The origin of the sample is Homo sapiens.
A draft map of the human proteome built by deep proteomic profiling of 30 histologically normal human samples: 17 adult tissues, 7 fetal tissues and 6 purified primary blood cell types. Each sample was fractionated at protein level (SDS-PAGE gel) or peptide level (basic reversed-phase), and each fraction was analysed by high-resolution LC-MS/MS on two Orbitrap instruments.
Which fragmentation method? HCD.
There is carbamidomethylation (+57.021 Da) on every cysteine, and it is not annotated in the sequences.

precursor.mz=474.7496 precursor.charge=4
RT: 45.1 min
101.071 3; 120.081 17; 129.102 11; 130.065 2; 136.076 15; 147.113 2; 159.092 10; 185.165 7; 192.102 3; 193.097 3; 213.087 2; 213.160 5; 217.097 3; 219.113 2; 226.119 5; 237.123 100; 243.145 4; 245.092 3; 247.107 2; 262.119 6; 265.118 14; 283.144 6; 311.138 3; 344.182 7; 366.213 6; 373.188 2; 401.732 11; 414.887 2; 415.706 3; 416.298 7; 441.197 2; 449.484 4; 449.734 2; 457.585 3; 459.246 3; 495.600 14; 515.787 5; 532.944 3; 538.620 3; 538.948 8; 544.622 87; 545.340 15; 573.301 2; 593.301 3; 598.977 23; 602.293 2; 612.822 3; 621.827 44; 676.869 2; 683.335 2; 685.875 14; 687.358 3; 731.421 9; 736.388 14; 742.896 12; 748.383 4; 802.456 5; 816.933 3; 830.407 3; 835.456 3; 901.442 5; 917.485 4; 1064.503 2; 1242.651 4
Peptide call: TYFNKPDIDAWELRK 99%
Modifications: none; Elemental formula: C88H130N22O25; Calculated mass: 1894.9577 Da; Precursor error: +6.1 ppm; Share of listed intensity explained: 82%; Backbone bonds with an ion: 13 of 14; Taxon: Homo sapiens; Measured neutral mass: 1894.969 Da; Residues whose order the peaks leave open: L13-R14
Identified fragments:
120.081	imm F
129.102	y1-H2O
136.076	imm Y
147.113	y1
159.092	imm W
213.087	int PD
237.123	a2
243.145	int NK
247.107	b2-H2O
262.119	int FN
265.118	b2
283.144	int YF-CO
311.138	int YF
366.213	y5++
401.732	y6++
414.887	y10+++
416.298	y3
441.197	int PDID
449.484	y14++++
449.734	y14++++ M+1
457.585	y11+++
459.246	y7++
495.600	y12+++
515.787	y8++
544.622	y13+++
545.340	y4
573.301	y9++
598.977	y14+++
612.822	y10-H2O++
621.827	y10++
676.869	y11-H2O++
685.875	y11++
731.421	y5
742.896	y12++
802.456	y6
917.485	y7
1242.651	y10